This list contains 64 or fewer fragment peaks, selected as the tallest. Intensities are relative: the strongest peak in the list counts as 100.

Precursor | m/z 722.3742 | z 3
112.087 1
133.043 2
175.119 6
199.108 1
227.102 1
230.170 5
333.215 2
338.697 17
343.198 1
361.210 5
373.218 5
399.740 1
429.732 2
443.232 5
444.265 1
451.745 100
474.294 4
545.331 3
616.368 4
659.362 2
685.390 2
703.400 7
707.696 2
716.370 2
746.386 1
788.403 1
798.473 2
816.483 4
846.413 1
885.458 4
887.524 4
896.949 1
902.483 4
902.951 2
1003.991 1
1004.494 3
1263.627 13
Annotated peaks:
- y(1) +R, 175.119
- y(3) +PT, 373.218
- y(5)²⁺ +FR, 338.697
- y(7) +PE, 902.483
- y(7)²⁺, 451.745
- y(15)²⁺, 846.413
- y(16)²⁺ +L, 902.951
- b(1) +[+229.1629]-M, 361.210
- b(2) +L, 474.294
- b(3) +A, 545.331
- b(4) +A, 616.368
- b(5) +S, 703.400
- b(6) +I, 816.483
- b(7) +A, 887.524
- b(10) +C[+57.0215]TD, 1263.627
- b(14)²⁺, 896.949
- y(5)-NH3, 659.362
- y(6)-NH3, 788.403
- y(7)-NH3, 885.458
- y(7)-NH3²⁺, 443.232
- b(5)-H2O, 685.390
- b(6)-H2O, 798.473
- a(1), 333.215
- precursor-H2O³⁺, 716.370
- int(PT), 199.108
- int(PE), 227.102
- int(LAAS), 343.198
- immonium R-NH3, 112.087
- immonium C(cam), 133.043
- intact tag, 230.170
Top hit: [+229.1629]-MLAASIAC[+57.0215]TDPEFRPTR
How sure: secure
Modifications: a TMT 6/10/11-plex tag on the N-terminus and carbamidomethylation on C8; Formula: C90[13C]4H154N25[15N]O28S2; Calculated monoisotopic mass: 2164.0972 Da; Bonds covered: 11 of 16; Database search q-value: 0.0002; From protein: Aldehyde ferredoxin oxidoreductase (DQK91_14670, A0A6P1ZDK1); Protein positions: 169-185; Organism: Oceanidesulfovibrio marinus; Observed mass: 2164.101 Da; Order not shown by the fragments: C8-D10, P11-E12, F13-R14, P15-T16

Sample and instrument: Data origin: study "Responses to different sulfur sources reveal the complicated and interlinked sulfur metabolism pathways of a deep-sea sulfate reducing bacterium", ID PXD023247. Origin (species): Oceanidesulfovibrio marinus. The enzyme used for digestion was trypsin. Acquisition: HCD on Q Exactive Plus.